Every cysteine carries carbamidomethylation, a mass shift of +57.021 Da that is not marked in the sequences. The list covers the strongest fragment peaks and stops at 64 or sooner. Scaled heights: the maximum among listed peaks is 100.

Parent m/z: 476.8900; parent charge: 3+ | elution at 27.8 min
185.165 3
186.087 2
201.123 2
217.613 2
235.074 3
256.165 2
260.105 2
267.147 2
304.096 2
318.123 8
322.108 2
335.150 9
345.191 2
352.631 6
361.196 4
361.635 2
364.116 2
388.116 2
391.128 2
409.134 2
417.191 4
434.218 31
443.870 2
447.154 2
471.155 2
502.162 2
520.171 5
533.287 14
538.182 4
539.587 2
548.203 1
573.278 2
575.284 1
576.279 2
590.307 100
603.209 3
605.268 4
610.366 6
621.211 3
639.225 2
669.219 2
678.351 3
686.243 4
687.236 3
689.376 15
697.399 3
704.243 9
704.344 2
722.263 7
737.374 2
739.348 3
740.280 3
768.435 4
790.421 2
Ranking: {"SSM(ox)SETTVGVVCR": "99%"}
Elemental formula: C55H97N17O23S2; Mass error: +6.8 ppm; Share of listed intensity explained: 74%; Protein's organism: Homo sapiens; Residues whose order the peaks leave open: S1-M3, C12-R13
Interpreted peaks: 590.307 y5, 434.218 y3, 689.376 y6, 533.287 y4, 335.150 y2, 318.123 y2-17, 722.263 b7-18, 520.171 b5-18, 538.182 b5, 417.191 y3-17, 235.074 internal-SM(ox), 740.280 b7, 790.421 y7, 322.108 b3, 364.116 internal-M(ox)SE, 573.278 y5-17, 201.123 internal-TV, 304.096 b3-18, 217.613 y3^2, 639.225 b6, 267.147 y4^2, 260.105 internal-VC, 391.128 b4-18, 345.191 y6^2, 256.165 internal-VGV, 409.134 b4

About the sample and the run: The sample was sourced from Homo sapiens. The sample: material: exosomes (extracellular vesicles) from AML blasts; clinical group: acute myeloid leukemia; method: LC-MS/MS, Q Exactive. Cleaved with trypsin. Fragmentation method: HCD.